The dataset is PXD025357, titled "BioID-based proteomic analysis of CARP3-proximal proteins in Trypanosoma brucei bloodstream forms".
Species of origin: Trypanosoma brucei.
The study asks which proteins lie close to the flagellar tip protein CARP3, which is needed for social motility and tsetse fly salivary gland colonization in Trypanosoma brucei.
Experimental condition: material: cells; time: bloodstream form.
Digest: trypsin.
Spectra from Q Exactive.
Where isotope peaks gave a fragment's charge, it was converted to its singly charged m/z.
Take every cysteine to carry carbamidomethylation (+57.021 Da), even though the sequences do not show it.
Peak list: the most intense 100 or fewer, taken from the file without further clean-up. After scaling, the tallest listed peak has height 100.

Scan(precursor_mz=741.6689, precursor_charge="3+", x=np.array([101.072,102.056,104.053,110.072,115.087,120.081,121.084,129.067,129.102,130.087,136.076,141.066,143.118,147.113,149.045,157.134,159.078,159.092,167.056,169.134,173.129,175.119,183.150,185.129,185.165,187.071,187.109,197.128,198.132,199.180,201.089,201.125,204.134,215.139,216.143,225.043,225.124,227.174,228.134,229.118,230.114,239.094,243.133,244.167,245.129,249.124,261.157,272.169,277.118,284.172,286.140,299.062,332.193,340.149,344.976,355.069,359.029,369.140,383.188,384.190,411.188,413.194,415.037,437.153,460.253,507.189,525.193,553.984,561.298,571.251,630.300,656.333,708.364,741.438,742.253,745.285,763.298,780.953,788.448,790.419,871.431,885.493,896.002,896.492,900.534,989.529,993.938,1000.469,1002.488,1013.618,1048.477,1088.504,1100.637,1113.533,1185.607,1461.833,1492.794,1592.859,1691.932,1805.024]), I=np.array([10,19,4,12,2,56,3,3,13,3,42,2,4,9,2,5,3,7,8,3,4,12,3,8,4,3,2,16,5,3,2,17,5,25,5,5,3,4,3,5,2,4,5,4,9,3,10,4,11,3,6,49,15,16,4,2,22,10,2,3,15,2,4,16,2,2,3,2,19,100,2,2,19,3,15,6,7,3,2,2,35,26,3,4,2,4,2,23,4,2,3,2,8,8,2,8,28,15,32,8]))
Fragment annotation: imm. Q 101.07 | a_1 102.06 | imm. M 104.05 | imm. F 120.08 | imm. F M+1 121.08 | y_1-H2O 129.10 | y_1-NH3 130.09 | imm. Y 136.08 | y_1 147.11 | y_2-NH3 187.11 | y_2 204.13 | y_3 261.16 | y_4 332.19 | b_3-H2O 369.14 | y_5 460.25 | y_6 561.30 | y_7 708.36 | b_7-H2O 745.29 | b_7 763.30 | y_8 871.43 | y_9 1000.47
Assignment: EEQSSMAFEALEYFTQAGGK (confidence 0.99)
Precursor mass error: +0.5 ppm; Cleavages seen: 10 of 19; Species: Trypanosoma brucei; Measured neutral mass: 2221.985 Da